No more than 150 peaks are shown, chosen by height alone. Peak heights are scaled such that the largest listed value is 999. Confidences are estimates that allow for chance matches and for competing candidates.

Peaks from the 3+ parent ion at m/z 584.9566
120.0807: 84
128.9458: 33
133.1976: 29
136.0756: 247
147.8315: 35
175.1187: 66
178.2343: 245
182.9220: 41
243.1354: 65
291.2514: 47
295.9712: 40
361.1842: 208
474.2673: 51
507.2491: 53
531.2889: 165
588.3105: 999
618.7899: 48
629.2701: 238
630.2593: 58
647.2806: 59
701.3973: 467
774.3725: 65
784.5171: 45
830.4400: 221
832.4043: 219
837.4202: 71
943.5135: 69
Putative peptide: EAFNNAYLELGGLGER 99%
PTMs: none
Molecular formula: C77H117N21O26
Mass error: +0.1 ppm
Matched intensity: 75%
Bonds covered: 9 of 15
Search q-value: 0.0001
Neutral mass: 1751.848 Da
Order not fixed by the main ion series: E1-A6, G14-E15
Peak labels: 120.08 (imm. F), 136.08 (imm. Y), 175.12 (y1), 243.14 (internal-LE), 361.18 (y3), 474.27 (y4), 531.29 (y5), 588.31 (y6), 629.27 (b6-H2O), 630.26 (b6-NH3), 647.28 (b6), 701.40 (y7), 830.44 (y8), 943.51 (y9)

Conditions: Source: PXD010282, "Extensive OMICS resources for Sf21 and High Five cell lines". Organisms in this study: Spodoptera frugiperda and Trichoplusia ni. Sample conditions: strain: High Five; material: cells; extract: tryptic peptides, high pH reversed-phase prefractionated; method: MaxQuant Andromeda peak list, HCD FTMS. Digestion enzyme: trypsin. Charge deconvolution was applied to those fragments whose charge was readable.